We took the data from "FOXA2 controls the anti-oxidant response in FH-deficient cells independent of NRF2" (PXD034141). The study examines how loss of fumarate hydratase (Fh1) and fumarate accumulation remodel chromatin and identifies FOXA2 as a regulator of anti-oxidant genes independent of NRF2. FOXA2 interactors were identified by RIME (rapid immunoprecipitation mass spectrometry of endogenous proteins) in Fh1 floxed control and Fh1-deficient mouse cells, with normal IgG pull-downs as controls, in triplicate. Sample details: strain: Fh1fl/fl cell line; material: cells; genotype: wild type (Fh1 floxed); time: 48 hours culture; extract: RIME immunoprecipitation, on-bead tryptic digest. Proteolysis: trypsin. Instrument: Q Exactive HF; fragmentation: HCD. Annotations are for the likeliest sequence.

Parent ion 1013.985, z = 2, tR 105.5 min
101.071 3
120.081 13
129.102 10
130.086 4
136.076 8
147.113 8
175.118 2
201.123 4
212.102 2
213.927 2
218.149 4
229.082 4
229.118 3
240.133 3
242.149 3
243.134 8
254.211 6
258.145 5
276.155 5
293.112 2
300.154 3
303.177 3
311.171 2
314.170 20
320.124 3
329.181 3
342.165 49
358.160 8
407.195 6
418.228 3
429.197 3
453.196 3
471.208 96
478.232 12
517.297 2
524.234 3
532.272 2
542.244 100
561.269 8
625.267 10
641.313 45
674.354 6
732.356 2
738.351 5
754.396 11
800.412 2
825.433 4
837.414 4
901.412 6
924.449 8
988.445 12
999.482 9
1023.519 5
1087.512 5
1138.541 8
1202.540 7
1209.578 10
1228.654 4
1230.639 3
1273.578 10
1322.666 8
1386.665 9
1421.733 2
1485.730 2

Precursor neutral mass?
The value is 2025.955 Da, the product of (m/z − 1.00728) and 2.

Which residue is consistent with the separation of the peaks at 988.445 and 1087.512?
That is a gap of 99.067, so it matches valine (V) (residue mass 99.068).

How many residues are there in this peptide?
18 amino acid residues.

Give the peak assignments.
129.102 -> y1-H2O, 130.086 -> y1-NH3, 136.076 -> imm(Y), 147.113 -> y1, 201.123 -> internal DL-CO, 229.082 -> b2, 229.118 -> internal DL, 243.134 -> internal LE, 258.145 -> y2-H2O, 276.155 -> y2, 300.154 -> internal EAV, 314.170 -> a3, 342.165 -> b3, 358.160 -> internal DLE, 407.195 -> y3, 429.197 -> internal DLEA, 453.196 -> b4-H2O, 471.208 -> b4, 478.232 -> y4, 524.234 -> b5-H2O, 542.244 -> b5, 561.269 -> y5-CH4SO, 625.267 -> y5, 641.313 -> b6, 674.354 -> y6-CH4SO, 738.351 -> y6, 754.396 -> b7, 825.433 -> b8, 837.414 -> y7-CH4SO, 901.412 -> y7, 924.449 -> y8-CH4SO, 988.445 -> y8, 1023.519 -> y9-CH4SO, 1087.512 -> y9, 1138.541 -> y10-CH4SO, 1202.540 -> y10, 1209.578 -> y11-CH4SO, 1273.578 -> y11, 1322.666 -> y12-CH4SO, 1386.665 -> y12, 1421.733 -> y13-CH4SO, 1485.730 -> y13

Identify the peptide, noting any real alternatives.
  [Acetyl]-ADLEAVLADVSYLM[Oxidation]AMEK (0.99)

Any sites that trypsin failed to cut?
No missed cleavages.

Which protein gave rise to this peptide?
Beta-adrenergic receptor kinase 1 (Grk2, Q99MK8), residues 2 to 19; it is shared, with other genes numbering 1.

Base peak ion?
m/z 542.244: b5, the first 5 residues (ADLEA), charge 1+.